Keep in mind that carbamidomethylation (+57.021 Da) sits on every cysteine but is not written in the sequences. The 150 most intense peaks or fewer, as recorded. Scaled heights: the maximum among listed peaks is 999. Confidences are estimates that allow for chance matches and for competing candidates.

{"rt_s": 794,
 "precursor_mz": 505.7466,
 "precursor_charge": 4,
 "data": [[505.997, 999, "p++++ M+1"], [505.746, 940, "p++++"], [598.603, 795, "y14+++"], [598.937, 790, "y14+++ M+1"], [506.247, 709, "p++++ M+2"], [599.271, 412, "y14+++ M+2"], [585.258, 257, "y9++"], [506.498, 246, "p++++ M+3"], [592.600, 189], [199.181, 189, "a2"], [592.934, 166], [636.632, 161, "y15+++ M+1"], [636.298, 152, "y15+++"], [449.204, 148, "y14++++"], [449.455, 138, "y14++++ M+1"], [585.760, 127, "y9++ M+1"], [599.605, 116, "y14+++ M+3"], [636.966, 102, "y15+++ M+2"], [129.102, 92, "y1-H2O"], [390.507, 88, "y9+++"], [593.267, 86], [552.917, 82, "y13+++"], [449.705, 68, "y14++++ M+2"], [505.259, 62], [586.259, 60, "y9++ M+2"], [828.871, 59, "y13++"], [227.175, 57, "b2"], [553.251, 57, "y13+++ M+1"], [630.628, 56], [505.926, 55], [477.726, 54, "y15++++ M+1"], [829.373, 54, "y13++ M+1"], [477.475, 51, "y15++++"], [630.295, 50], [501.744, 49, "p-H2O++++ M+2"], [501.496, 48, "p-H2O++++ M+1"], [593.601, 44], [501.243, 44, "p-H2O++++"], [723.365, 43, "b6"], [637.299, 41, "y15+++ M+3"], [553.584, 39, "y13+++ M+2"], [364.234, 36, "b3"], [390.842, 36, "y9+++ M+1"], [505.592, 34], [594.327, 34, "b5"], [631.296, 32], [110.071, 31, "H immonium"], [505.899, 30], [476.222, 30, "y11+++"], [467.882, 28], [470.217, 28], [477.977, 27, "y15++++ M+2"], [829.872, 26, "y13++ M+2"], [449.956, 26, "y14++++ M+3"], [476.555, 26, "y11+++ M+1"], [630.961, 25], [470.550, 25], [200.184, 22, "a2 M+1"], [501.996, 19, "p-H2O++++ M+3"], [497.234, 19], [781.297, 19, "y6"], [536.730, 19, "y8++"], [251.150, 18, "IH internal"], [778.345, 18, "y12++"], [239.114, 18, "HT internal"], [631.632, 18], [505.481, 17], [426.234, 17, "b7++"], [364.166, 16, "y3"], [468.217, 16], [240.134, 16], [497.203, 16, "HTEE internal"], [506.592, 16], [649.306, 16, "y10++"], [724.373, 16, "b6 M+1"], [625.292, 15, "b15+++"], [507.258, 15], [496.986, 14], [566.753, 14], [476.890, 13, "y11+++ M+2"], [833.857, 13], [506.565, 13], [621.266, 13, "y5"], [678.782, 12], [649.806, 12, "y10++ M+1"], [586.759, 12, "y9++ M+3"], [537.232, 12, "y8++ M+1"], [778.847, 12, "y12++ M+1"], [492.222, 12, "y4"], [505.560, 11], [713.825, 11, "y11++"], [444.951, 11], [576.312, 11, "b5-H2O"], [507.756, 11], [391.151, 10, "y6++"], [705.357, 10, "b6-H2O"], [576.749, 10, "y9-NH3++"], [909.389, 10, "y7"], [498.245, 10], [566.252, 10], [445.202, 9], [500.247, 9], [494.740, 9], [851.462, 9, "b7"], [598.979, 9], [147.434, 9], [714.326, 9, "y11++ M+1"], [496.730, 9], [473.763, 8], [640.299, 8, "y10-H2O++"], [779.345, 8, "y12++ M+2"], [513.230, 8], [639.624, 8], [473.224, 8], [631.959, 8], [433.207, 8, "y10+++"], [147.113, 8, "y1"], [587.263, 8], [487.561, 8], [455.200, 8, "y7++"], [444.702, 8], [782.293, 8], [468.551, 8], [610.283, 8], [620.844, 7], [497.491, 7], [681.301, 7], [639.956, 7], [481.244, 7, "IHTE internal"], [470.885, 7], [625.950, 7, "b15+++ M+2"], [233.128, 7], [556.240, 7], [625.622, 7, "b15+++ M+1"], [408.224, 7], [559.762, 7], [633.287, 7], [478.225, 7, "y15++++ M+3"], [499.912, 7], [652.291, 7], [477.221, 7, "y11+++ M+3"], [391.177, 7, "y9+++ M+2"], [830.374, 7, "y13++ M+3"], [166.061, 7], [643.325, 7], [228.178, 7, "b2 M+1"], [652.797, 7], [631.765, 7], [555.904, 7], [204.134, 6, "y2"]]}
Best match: IIHTEEKPYKCEQCGK (0.99)
Monoisotopic mass: 2018.9554 Da | Matched intensity: 85% | Precursor neutral mass: 2018.957 Da

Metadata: Sample details: run type: standard. Spectra were acquired by HCD fragmentation. Source: synthetic peptides.